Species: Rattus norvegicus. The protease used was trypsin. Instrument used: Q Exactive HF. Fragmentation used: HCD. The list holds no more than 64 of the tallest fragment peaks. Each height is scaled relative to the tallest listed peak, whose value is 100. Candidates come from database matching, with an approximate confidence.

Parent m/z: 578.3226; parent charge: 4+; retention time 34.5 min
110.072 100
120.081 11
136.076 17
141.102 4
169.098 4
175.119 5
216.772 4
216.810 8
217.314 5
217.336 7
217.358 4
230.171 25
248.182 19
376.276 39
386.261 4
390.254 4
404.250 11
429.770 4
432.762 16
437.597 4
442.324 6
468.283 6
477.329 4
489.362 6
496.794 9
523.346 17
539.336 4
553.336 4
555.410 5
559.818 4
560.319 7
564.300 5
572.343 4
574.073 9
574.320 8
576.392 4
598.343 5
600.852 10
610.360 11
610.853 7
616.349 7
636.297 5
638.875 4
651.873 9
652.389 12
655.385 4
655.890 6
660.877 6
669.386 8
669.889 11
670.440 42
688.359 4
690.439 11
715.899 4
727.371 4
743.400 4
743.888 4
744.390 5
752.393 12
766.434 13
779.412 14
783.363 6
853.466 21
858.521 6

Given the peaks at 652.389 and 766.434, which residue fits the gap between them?
Measured gap 114.045 versus residue mass 114.043: a match to asparagine (N).

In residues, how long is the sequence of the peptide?
The peptide has 17 residues.

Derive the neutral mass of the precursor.
Mass (neutral) 2309.261 Da, computed as (m/z − 1.00728) × 4.

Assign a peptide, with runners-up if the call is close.
[TMT6plex]-VLLDHGAGINTHSNEFK[TMT6plex] [99%]

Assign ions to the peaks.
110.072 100 imm. H
120.081 11 imm. F
136.076 17 unknown
141.102 4 unknown
169.098 4 unknown
175.119 5 unknown
216.772 4 unknown
216.810 8 unknown
217.314 5 unknown
217.336 7 unknown
217.358 4 unknown
230.171 25 cleaved tag
248.182 19 unknown
376.276 39 y_1
386.261 4 unknown
390.254 4 unknown
404.250 11 b_5 2+
429.770 4 unknown
432.762 16 b_6 2+
437.597 4 unknown
442.324 6 b_2
468.283 6 b_7 2+
477.329 4 unknown
489.362 6 unknown
496.794 9 b_8 2+
523.346 17 y_2
539.336 4 unknown
553.336 4 b_9 2+
555.410 5 b_3
559.818 4 unknown
560.319 7 unknown
564.300 5 unknown
572.343 4 unknown
574.073 9 prec-NH3 4+
574.320 8 prec-NH3 4+ 13C
576.392 4 unknown
598.343 5 unknown
600.852 10 unknown
610.360 11 b_10 2+
610.853 7 unknown
616.349 7 unknown
636.297 5 unknown
638.875 4 unknown
651.873 9 b_11-H2O 2+
652.389 12 y_3
655.385 4 unknown
655.890 6 unknown
660.877 6 b_11 2+
669.386 8 unknown
669.889 11 unknown
670.440 42 b_4
688.359 4 y_10 2+
690.439 11 unknown
715.899 4 unknown
727.371 4 unknown
743.400 4 y_12-H2O 2+
743.888 4 y_12-NH3 2+
744.390 5 y_12-NH3 2+ 13C
752.393 12 y_12 2+
766.434 13 y_4
779.412 14 unknown
783.363 6 unknown
853.466 21 y_5
858.521 6 unknown

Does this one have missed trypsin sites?
None present.

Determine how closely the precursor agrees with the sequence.
The deviation from the calculated m/z of 578.3206 is +3.4 ppm.

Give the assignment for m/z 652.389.
For m/z 652.389, the assignment is y_3: the last 3 residues (EFK), charge 1+.

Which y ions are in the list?
y1, y2, y3, y4, y5, y10 and y12.